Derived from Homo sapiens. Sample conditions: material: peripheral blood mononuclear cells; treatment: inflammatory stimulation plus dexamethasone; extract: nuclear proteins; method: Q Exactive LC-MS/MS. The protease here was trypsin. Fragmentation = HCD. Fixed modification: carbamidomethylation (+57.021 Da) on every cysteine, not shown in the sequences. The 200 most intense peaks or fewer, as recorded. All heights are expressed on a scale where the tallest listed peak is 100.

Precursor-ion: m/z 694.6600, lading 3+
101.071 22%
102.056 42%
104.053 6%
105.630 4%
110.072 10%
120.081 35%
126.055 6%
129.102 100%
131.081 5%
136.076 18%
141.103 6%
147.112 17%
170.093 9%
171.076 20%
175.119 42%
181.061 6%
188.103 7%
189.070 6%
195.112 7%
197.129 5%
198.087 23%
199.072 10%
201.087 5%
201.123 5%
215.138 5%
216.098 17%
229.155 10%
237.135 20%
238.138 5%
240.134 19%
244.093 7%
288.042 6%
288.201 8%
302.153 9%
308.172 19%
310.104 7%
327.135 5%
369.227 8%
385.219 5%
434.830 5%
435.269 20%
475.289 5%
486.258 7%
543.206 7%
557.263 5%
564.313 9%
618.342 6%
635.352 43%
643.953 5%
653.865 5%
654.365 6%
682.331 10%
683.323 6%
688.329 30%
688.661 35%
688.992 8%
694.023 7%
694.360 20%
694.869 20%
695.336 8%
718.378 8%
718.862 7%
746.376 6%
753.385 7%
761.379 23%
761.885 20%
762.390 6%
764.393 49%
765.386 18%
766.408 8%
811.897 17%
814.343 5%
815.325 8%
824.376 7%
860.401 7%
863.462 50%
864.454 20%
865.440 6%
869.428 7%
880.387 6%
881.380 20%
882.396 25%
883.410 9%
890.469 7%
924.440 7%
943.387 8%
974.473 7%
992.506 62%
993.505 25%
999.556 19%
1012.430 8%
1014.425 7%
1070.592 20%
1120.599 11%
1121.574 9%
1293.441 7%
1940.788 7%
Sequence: QSEN(+0.98)TSANEKEVEAEFLR (probable, 90%); or QSENTSANEKEVEAEFLR with an M+1 precursor (unlikely, 10%)
Modifications: deamidation on N4; Chemical formula: C86H136N24O36; Monoisotopic mass: 2080.9549 Da; Precursor error: +1.6 ppm; Matched intensity: 42%; Neutral mass: 2080.958 Da; Stretches of unproven order: Q1-S2, E3-N4, S6-E9
Fragment assignments, taking the likeliest candidate: a1 = 101.071 | immonium E = 102.056 | immonium F = 120.081 | y1 = 175.119 | a2 = 188.103 | b2-H2O = 198.087 | b2-NH3 = 199.072 | int. EA = 201.087 | b2 = 216.098 | int. NE = 244.093 | y2 = 288.201 | y3 = 435.269 | int. EKEV = 486.258 | b5-H2O = 543.206 | y4 = 564.313 | y5 = 635.352 | y6-H2O = 746.376 | y13++ = 761.379 | y13++ isotope = 761.885 | y13++ 2nd isotope = 762.390 | y6 = 764.393 | y14++ = 811.897 | b8-H2O = 815.325 | y7 = 863.462 | y8 = 992.506 | y8 isotope = 993.505 | y9 = 1120.599